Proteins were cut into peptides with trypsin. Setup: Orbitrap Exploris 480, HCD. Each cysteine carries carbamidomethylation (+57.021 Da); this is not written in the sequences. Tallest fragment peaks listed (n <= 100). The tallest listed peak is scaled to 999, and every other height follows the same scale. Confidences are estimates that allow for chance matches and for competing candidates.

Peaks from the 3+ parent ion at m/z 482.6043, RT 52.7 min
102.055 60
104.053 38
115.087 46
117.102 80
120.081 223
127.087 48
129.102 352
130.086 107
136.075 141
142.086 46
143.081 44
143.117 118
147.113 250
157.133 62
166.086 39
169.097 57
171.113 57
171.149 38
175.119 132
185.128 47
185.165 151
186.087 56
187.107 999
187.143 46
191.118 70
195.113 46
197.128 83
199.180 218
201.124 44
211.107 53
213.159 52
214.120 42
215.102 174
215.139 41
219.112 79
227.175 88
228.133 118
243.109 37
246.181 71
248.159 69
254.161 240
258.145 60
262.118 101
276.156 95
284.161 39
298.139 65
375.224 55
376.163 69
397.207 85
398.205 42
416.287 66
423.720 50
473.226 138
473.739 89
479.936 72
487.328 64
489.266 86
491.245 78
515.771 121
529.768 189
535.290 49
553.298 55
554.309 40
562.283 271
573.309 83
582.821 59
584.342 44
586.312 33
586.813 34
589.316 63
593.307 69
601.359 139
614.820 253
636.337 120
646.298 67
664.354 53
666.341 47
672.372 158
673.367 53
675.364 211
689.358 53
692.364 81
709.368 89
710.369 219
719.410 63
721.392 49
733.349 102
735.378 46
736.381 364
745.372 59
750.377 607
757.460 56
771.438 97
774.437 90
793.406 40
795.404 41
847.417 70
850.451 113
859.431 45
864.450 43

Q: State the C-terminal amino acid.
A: Lysine, written K.

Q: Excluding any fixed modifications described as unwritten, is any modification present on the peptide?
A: No, there is none to report.

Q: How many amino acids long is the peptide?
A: Its length is 13 residues.

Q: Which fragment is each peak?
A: imm(E) = 102.055, imm(F) = 120.081, y1-H2O = 129.102, y1-NH3 = 130.086, y1 = 147.113, y2 = 248.159, y4 = 491.245, y5 = 562.283, b5 = 573.309, b6 = 672.372, y6 = 675.364, b7 = 771.438, y7 = 774.437

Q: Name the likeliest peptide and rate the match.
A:
* FKPEAVVIANETK [0.99]
Further peaks fit a co-eluting peptide: DVNFNVEK [z=2] - b2 = 215.102, y2 = 276.156, y3 = 375.224, y4 = 489.266, y5 = 636.337, y6 = 750.377